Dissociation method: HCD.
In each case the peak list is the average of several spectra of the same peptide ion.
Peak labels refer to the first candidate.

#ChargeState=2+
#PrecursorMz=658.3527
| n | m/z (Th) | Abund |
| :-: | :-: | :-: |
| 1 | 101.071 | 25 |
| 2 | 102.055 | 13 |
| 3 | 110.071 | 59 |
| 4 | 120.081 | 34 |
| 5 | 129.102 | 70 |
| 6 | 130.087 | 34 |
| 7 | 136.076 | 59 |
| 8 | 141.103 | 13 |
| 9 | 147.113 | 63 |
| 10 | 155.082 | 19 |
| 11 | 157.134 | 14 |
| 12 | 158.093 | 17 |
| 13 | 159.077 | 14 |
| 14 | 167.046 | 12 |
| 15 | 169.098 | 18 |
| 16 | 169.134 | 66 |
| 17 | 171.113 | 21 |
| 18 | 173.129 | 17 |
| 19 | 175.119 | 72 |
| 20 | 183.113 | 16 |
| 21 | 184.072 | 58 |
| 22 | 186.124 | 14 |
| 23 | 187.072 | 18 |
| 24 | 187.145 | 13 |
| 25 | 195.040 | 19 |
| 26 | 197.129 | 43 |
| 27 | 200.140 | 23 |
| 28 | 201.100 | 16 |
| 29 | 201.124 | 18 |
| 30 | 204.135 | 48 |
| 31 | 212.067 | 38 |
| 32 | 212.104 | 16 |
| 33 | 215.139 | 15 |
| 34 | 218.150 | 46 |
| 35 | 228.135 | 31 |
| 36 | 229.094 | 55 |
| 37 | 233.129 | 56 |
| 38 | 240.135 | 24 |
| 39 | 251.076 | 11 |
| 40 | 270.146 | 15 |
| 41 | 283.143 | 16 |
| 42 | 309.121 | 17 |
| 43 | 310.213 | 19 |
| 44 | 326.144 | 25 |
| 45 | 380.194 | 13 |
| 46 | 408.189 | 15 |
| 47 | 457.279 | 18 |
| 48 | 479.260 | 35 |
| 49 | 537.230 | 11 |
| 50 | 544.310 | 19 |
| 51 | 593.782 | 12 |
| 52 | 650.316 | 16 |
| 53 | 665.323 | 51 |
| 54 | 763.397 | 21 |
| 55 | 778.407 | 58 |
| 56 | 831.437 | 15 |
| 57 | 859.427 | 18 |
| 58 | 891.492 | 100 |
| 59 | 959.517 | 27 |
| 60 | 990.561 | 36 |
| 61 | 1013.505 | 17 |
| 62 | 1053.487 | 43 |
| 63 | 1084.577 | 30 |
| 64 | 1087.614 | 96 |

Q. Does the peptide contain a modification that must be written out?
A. Yes. Mods: a sodium ion in place of a proton on E8.

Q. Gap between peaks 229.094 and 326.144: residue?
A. The gap comes to 97.050. The residue that fits is proline (P), residue mass 97.053.

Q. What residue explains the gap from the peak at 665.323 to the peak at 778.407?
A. With a residue mass of 113.084, leucine or isoleucine (L/I) matches the gap of 113.084.

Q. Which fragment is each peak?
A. y1 = 147.113, y2 = 204.135, y5 = 457.279, y7 = 665.323, y8 = 778.407, y9 = 891.492, y10 = 990.561, y11 = 1087.614, y11++ = 544.310, b2 = 229.094, b3 = 326.144, b8 = 859.427, b10 = 1013.505, y1-H2O = 129.102, y1-NH3 = 130.087, y2-H2O = 186.124, b2-NH3 = 212.067, b3-NH3 = 309.121, b4-NH3 = 408.189, a2 = 201.100, a8 = 831.437, int. PVL = 310.213

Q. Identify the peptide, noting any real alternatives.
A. {"NNPVLIGEPGVGK + a sodium ion in place of a proton (+21.982 Da) (site open)": "99%"}